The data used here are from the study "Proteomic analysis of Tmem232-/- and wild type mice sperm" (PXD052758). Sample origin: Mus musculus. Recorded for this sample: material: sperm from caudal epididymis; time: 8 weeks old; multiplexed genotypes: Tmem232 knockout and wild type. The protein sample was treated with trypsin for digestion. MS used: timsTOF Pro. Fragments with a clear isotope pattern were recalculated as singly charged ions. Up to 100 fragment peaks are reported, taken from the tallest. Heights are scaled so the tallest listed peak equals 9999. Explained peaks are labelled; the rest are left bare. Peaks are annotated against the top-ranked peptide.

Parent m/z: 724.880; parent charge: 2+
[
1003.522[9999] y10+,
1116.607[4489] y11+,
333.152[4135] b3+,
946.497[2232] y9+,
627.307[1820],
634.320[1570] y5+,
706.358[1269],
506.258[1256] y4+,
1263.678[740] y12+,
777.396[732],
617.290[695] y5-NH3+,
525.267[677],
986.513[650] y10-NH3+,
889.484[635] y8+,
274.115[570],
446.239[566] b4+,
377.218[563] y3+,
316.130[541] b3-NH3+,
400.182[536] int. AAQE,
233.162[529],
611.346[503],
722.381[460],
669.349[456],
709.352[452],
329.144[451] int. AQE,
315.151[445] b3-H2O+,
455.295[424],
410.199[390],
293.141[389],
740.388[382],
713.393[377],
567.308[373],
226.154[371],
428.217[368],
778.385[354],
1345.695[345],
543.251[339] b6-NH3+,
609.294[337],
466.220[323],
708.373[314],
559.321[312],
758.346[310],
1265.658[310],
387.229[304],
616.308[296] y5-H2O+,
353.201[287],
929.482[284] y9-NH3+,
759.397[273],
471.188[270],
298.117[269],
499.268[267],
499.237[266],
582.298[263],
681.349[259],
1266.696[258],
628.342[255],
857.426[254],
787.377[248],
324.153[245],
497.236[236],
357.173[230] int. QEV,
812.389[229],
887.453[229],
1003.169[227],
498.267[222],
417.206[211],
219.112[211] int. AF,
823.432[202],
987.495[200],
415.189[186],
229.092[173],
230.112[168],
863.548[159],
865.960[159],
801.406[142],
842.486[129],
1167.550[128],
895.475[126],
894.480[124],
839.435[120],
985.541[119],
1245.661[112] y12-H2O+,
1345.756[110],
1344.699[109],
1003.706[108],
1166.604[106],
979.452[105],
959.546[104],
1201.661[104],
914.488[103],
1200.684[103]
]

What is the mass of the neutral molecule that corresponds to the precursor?
1447.745 Da, where the mass equals 2 times (m/z − 1.00728).

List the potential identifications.
NAFIGGLAAQEVMK
How sure: 0.99
Next best: n/a

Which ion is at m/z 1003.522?
That's y10+ at m/z 1003.522, in other words the last 10 residues (GGLAAQEVMK), charge 1+.

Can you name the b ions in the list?
b3 and b4.

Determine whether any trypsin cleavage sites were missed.
No missed cleavages.